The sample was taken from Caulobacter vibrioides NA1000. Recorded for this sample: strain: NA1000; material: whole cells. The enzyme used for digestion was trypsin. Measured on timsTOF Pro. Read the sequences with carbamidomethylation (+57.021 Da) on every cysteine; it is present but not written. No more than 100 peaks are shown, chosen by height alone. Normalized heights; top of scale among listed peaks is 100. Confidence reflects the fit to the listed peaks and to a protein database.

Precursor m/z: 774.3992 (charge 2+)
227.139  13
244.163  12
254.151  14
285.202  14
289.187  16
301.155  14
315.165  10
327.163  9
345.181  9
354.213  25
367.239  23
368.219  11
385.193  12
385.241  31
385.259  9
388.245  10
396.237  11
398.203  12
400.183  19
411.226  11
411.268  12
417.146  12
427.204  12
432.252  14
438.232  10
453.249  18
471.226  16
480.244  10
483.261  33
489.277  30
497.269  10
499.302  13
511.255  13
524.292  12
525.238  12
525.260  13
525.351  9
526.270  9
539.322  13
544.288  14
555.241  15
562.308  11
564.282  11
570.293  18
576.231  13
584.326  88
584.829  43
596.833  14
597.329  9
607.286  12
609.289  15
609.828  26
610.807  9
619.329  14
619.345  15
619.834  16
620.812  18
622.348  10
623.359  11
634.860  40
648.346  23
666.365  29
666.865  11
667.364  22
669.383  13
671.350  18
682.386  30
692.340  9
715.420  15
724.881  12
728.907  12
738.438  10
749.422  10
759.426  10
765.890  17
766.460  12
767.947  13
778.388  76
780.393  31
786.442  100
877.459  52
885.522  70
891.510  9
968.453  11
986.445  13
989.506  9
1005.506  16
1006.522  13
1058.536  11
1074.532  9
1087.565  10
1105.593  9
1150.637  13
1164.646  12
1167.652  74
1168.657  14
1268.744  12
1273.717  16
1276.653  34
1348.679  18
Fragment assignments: 244.163 (a3), 254.151 (b3-H2O), 432.252 (y4), 489.277 (y5), 525.260 (b6-H2O), 544.288 (y11-NH3^2), 765.890 (precursor-NH3^2), 778.388 (y8), 877.459 (y9), 1005.506 (y10), 1087.565 (y11-NH3), 1276.653 (y13)
Call: TVAGDVQVMSAGSGIR
Match confidence: 90%
PTMs: none; Chemical formula: C63H110N20O23S; Explained intensity: 16%; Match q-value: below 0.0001; Protein match: Pirin-like protein CC_1473 (CC_1473, P58113); Location: 85-100; Neutral mass: 1546.784 Da